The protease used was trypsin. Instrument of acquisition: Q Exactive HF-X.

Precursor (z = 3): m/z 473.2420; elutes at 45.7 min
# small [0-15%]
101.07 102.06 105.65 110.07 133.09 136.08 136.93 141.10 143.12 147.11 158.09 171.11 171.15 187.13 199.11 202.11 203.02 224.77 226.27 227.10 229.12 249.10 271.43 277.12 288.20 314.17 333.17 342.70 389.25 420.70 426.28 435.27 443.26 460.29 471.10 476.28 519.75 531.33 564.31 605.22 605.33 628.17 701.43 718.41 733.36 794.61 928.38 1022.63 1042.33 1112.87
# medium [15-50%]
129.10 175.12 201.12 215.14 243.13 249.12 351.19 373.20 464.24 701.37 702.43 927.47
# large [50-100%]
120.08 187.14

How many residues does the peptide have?
A total of 11 residues.

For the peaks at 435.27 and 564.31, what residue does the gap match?
The match is glutamate (E): gap 129.04, residue mass 129.04.

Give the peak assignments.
{"y1": 175.12, "y3": 435.27, "y4": 564.31, "y5": 701.37, "y5^2+": 351.19, "y7": 927.47, "y7^2+": 464.24, "b2": 215.14, "y1-17": 158.09, "y8-18^2+": 519.75, "a2": 187.14, "int(EP-28)": 199.11, "int(EP)": 227.10, "int(EL)": 243.13, "int(FE-28)": 249.12, "int(FE)": 277.12, "imm. E": 102.06, "imm. H": 110.07, "imm. F": 120.08}

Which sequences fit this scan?
TLFEPEHELFR (firm, 99%)

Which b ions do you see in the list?
b2.

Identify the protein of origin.
Probable acyl-CoA dehydrogenase FadE20 (fadE20, O33229, Mycobacterium tuberculosis), residues 10 to 20.

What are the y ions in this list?
y1, y3, y4, y5 and y7.